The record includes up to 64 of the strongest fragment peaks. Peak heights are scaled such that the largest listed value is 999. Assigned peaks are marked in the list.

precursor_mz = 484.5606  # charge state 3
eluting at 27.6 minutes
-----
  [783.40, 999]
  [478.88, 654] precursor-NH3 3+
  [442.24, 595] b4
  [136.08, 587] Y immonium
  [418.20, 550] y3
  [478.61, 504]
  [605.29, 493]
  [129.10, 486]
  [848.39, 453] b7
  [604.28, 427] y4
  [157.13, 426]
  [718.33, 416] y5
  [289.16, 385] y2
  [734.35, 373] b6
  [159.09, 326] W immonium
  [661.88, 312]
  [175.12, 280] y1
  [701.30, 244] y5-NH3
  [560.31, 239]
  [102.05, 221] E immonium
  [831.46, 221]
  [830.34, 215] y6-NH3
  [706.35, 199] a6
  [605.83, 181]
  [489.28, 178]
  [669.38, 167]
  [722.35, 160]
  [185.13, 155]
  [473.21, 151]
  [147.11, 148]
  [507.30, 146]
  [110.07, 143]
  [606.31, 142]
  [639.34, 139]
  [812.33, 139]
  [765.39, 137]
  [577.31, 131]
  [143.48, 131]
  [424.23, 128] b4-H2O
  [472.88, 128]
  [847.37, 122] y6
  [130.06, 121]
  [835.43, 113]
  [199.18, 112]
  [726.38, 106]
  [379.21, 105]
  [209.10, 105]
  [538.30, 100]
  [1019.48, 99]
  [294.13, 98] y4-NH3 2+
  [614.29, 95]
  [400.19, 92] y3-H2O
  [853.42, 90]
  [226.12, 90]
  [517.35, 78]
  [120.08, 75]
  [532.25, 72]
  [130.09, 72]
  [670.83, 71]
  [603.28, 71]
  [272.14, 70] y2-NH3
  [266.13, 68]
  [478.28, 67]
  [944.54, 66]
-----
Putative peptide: [Delta:H(2)C(2)]-RASTYENWENR
Reliability: 80%

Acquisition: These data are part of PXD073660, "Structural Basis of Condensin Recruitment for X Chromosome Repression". Derived from Caenorhabditis elegans. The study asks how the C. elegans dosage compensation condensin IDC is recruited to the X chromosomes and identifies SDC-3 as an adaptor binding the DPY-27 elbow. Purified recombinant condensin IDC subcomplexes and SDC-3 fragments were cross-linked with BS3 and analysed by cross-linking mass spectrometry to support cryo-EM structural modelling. Sample details: treatment: BS3 cross-linking; dose: 0.5 mM BS3; extract: in-gel trypsin digest of cross-linked bands. Digestion: trypsin. Spectra were acquired on Orbitrap Ascend.